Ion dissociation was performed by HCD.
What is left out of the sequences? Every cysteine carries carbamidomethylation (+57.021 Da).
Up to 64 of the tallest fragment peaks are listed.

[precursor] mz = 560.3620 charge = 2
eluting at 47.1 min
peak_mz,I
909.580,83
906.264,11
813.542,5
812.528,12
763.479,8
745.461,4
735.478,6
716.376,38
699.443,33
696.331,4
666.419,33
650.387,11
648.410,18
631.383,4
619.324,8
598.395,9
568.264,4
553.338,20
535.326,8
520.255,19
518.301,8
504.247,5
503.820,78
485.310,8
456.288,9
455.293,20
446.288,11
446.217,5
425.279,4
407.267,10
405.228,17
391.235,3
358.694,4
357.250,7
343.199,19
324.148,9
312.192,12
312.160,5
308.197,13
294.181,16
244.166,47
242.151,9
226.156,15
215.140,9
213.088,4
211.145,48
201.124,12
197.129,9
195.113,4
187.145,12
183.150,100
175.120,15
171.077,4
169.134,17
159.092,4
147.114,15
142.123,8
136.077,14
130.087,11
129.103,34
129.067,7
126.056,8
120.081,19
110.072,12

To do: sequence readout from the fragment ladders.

A neutral mass of 1118.709 Da follows from the precursor at m/z 560.3620 with charge 2+.

y ladder from the C-terminus, baseline water + proton = 19.018:
y1 147.114: +128.096 = K
y2 244.166: +97.052 = P
y3 357.250: +113.084 = L/I
y4 485.310: +128.060 = Q
y5 598.395: +113.085 = L/I
y6 699.443: +101.048 = T
y7 812.528: +113.085 = L/I
y8 909.580: +97.052 = P
Going from the last y ion to the whole peptide (MH+): 210.14 = tentatively L/I + P, order unknown

Here is the b series, read from the N-terminus and starting from a proton (1.007):
b2 211.145: +210.138 = tentatively L/I + P, order unknown
b3 308.197: +97.052 = P
b(n) 763.479: +455.282 = a gap, left open
Subtract the last b ion from the whole peptide (MH+, less water): 338.23 = a gap, left open

From these steps alone: (210.138 Da)PLTLQLPK. L is written for L/I.

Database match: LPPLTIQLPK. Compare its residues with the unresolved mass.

LP accounts for the 210.138 gap (calc. 210.137).
The peptide's calculated mass is 1118.706 Da.

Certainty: 99%
Fragment ions: y1 = 147.114, y2 = 244.166, y3 = 357.250, y4 = 485.310, y5 = 598.395, y6 = 699.443, y7 = 812.528, y8 = 909.580, y8(2+) = 455.293, y9(2+) = 503.820, b2 = 211.145, b3 = 308.197, b7 = 763.479, y1-H2O = 129.103, y1-NH3 = 130.087, y2-H2O = 226.156, y8-H2O(2+) = 446.288, b7-H2O = 745.461, a2 = 183.150, a7 = 735.478, internal LT-CO = 187.145, internal PP = 195.113, internal LT-H2O = 197.129, internal LT = 215.140, internal IQ = 242.151, internal PLT-H2O = 294.181, internal PLT = 312.192, internal TIQ = 343.199, internal PLTI = 425.279, internal PLTIQ = 553.338, internal PPLTIQ = 650.387, internal PLTIQL = 666.419